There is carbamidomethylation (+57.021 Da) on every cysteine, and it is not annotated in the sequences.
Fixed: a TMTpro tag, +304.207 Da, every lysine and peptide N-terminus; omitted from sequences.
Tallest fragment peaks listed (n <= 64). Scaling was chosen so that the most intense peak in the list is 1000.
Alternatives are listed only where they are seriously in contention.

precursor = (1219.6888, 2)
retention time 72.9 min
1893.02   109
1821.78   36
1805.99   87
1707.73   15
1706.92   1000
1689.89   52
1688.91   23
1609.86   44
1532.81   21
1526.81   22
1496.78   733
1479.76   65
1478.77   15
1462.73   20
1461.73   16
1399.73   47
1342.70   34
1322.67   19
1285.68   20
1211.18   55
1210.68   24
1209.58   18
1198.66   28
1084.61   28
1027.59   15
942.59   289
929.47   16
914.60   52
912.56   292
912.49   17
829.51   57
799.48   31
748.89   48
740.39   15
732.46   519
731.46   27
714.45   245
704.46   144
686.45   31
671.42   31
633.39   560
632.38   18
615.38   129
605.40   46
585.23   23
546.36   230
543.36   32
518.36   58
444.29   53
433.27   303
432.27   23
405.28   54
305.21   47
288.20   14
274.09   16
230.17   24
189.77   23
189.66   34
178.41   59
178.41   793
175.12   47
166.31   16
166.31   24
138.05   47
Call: QLSVPIPGGSNGDIQQVGVIR - 99%
Modified residues: only the fixed ones
Formula: C100[13C]7H181N29[15N]2O33
Monoisotopic mass: 2437.3614 Da
Share of listed intensity explained: 81%
Protein's organism: Homo sapiens
Order not shown by the fragments: G18-V19
Assignments: 1706.92 y17, 1496.78 y15, 633.39 b3, 732.46 b4, 433.27 b1, 912.56 y8, 942.59 b6, 714.45 b4-H2O, 546.36 b2, 704.46 a4, 615.38 b3-H2O, 1893.02 y19, 1805.99 y18, 1479.76 y15-NH3, 518.36 a2, 829.51 b5, 1211.18 parent-NH3 2+, 405.28 a1, 444.29 y4, 1689.89 y17-NH3, 914.60 a6, 748.89 y15 2+, 305.21 cleaved tag, 1399.73 y14, 175.12 y1, 605.40 a3, 1609.86 y16, 1342.70 y13, 543.36 y5, 671.42 y6, 799.48 y7, 1084.61 y10, 1198.66 y11, 1210.68 parent-H2O 2+, 1688.91 y17-H2O, 1526.81 b13, 1285.68 y12, 740.39 y15-NH3 2+, 1478.77 y15-H2O, 1027.59 y9, 288.20 y2

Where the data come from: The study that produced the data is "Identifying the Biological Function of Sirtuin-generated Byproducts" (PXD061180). The biological material was derived from Homo sapiens. Conditions of this sample: strain: HCT116; material: cell lysate; extract: soluble fraction after 48-58 °C heat gradient; multiplexed treatments: water control, O-acetyl-ADP-ribose, ADP-ribose, nicotinamide, NAD, AMP (1 mM each). Protease: trypsin. The mass spectrometer used was Orbitrap Fusion Lumos, with HCD as the fragmentation method.